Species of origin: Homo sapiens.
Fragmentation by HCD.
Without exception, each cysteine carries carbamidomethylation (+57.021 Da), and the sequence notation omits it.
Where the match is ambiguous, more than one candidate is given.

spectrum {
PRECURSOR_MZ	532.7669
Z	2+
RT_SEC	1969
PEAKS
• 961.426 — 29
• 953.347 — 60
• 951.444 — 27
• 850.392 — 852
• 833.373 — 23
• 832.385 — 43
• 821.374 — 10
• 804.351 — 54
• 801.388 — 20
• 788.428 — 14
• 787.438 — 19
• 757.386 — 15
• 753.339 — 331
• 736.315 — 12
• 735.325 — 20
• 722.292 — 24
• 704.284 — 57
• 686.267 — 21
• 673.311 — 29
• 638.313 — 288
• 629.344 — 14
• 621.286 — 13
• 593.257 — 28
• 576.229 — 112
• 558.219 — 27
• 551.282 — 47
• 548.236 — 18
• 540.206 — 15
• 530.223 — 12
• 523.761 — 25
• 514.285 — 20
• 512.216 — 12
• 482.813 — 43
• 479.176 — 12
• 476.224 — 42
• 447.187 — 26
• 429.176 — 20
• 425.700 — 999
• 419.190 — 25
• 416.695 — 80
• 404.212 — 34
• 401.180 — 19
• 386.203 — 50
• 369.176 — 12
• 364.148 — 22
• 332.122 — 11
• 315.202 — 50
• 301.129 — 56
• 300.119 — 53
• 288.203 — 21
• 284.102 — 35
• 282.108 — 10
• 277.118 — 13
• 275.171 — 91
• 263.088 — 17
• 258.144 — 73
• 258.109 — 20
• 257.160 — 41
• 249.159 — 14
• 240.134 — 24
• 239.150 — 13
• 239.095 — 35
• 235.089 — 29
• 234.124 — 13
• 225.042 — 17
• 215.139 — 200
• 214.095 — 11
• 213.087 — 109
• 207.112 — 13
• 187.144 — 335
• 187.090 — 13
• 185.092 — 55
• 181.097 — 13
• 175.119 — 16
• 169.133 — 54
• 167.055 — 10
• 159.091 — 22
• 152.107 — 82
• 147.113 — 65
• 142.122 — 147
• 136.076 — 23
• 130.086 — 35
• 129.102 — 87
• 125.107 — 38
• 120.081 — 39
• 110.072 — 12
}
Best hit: LTPDSFEQK
Est. probability: 0.99
Calculated monoisotopic mass: 1063.5186 Da
Precursor mass error: +0.6 ppm
Bonds covered: 8 of 8
Source protein: Alpha-parvin (PARVA, Q9NVD7)
Location: 315-323
Stretches of unproven order: none
Marked peaks:
425.700	y7^2+
850.392	y7
187.144	a2
753.339	y6
638.313	y5
215.139	b2
576.229	internal PDSFE
213.087	internal PD
275.171	y2
129.102	y1-H2O
416.695	y7-H2O^2+
258.144	y2-NH3
147.113	y1
704.284	internal PDSFEQ
185.092	internal PD-CO
300.119	internal PDS
386.203	y3-H2O
551.282	y4
832.385	y7-H2O
476.224	y8^2+
257.160	y2-H2O
120.081	Imm-F
130.086	y1-NH3
404.212	y3
951.444	y8
447.187	internal PDSF
523.761	p-H2O^2+
833.373	y7-NH3
364.148	internal SFE
735.325	y6-H2O
258.109	internal EQ
621.286	y5-NH3
277.118	internal FE
479.176	internal DSFE
736.315	y6-NH3
282.108	internal PDS-H2O